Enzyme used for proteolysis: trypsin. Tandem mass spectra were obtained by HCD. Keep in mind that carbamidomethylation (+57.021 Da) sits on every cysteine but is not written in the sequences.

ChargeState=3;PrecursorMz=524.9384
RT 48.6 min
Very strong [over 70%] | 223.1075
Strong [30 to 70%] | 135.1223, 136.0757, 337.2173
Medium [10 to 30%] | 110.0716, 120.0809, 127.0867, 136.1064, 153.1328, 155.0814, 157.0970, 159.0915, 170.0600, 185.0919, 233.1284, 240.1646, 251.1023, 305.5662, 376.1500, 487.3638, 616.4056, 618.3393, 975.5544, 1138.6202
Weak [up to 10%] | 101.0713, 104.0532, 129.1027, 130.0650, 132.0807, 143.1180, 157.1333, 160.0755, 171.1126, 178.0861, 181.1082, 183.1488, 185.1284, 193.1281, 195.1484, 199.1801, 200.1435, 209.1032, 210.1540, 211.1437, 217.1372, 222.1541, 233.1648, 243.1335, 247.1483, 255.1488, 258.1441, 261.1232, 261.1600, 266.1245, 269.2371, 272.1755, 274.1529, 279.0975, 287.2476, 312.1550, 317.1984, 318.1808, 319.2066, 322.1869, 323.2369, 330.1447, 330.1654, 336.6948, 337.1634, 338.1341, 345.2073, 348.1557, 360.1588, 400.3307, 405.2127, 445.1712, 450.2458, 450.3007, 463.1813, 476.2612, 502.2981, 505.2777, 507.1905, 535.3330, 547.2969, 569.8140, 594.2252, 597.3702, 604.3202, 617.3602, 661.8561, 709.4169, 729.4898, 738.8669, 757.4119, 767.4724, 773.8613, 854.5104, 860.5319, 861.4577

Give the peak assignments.
153.1328  y1
287.2476  y2
400.3307  y3
487.3638  y4
616.4056  y5
729.4898  y6
860.5319  y7
975.5544  y8
1138.6202  y9
569.8140  y9++
618.3393  y10++
661.8561  y11++
251.1023  b2
338.1341  b3
135.1223  y1-H2O
136.1064  y1-NH3
269.2371  y2-H2O
223.1075  a2
312.1550  int(LES-H2O)
330.1447  int(YSP-H2O)
330.1654  int(LES)
348.1557  int(YSP)
360.1588  int(DML)
376.1500  int(PYD)
463.1813  int(SPYD)
507.1905  int(PYDM)
104.0532  immonium M
136.0757  immonium Y

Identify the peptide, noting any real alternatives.
SYSPYDMLESIK(+6)K(+6) (0.99)

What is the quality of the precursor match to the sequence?
With a calculated m/z of 524.9387, the error comes to -0.7 ppm.

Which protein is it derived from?
Annexin A2 (Anxa2, P07356), residues 234 to 246.

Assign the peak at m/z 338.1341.
mz=338.1341; ion=b3; description=the first 3 residues (SYS), charge 1+

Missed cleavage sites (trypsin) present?
Zero missed sites.